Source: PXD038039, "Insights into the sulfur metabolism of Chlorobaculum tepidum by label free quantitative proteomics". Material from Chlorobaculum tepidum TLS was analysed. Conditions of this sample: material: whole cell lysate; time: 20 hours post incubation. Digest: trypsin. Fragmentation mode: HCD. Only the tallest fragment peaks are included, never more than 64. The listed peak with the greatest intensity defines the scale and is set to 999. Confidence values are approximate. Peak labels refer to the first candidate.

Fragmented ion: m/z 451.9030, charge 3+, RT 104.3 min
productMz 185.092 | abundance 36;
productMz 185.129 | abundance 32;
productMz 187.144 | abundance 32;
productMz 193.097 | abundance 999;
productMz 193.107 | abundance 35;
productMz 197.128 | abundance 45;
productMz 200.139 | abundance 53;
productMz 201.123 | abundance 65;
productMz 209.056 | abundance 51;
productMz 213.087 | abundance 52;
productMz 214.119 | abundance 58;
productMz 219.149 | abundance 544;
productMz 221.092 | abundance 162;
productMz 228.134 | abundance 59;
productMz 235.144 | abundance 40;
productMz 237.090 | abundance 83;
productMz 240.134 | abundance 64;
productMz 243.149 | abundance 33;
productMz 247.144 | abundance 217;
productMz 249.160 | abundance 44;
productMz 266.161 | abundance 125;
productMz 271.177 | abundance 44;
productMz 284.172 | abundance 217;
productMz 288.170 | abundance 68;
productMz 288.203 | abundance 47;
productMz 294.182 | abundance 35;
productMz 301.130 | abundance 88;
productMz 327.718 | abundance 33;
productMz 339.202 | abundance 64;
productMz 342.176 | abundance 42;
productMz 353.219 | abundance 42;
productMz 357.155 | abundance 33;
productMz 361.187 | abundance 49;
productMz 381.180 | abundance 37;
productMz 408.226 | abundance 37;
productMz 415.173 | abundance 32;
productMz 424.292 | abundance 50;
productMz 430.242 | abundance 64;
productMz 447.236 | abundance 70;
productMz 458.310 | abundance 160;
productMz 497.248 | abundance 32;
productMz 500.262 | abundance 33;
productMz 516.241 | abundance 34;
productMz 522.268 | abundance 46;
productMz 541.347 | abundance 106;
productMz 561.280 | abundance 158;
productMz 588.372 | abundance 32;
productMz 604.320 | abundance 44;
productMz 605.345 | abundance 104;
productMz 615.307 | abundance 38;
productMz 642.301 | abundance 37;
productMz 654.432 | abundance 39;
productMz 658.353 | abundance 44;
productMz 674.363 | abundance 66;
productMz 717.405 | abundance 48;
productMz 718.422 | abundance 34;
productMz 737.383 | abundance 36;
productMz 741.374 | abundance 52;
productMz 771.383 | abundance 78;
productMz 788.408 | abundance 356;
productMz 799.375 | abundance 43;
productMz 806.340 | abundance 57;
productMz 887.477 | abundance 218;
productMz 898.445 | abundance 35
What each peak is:
193.10 → a2
200.14 → NI-CO internal
214.12 → VN internal
219.15 → VF-CO internal
221.09 → b2
228.13 → NI internal
247.14 → VF internal
266.16 → y2-H2O
284.17 → y2
301.13 → YH internal
342.18 → NIN internal
361.19 → FVN internal
415.17 → NYH internal
447.24 → y3
561.28 → y4
674.36 → y5
771.38 → y6-NH3
788.41 → y6
887.48 → y7
First choice: GYVFVNINYHK
Chance of being right: 99%
Could also be: none close
Modified residues: none | Monoisotopic mass: 1352.6877 Da | Error: -0.4 ppm | Matched intensity: 62% | Bond coverage: 7 of 10 | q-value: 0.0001 | From protein: Transcriptional regulator, NusG/RfaH family (CT0622, Q8KER2) | Residues: 60-70 | Observed mass: 1352.687 Da | Residues whose order the peaks leave open: G1-Y2, V3-F4, H10-K11